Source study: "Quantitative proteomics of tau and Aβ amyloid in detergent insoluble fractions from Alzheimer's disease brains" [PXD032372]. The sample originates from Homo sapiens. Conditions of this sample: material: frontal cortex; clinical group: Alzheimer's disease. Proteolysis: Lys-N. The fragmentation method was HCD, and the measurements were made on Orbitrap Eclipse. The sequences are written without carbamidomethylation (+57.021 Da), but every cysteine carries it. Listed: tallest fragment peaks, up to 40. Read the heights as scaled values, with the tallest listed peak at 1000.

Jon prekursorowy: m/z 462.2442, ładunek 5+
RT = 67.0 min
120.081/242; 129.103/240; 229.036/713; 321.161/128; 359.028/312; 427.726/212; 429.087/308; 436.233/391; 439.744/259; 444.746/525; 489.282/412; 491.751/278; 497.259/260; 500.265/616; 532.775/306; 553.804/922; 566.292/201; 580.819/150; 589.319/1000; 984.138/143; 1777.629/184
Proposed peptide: KERESLQQMAEVTREGFRL (prob. 90%)
Modifications: none | Calculated mass: 2306.1801 Da | Bonds covered: 6 of 18 | Organism: Homo sapiens | Measured neutral mass: 2306.185 Da
Identified fragments: 120.08 = Imm-F; 427.73 = b7-NH3(2+); 436.23 = b7(2+); 439.74 = y7(2+); 489.28 = y8(2+); 491.75 = b8-NH3(2+); 500.27 = b8(2+); 553.80 = y9(2+); 589.32 = y10(2+)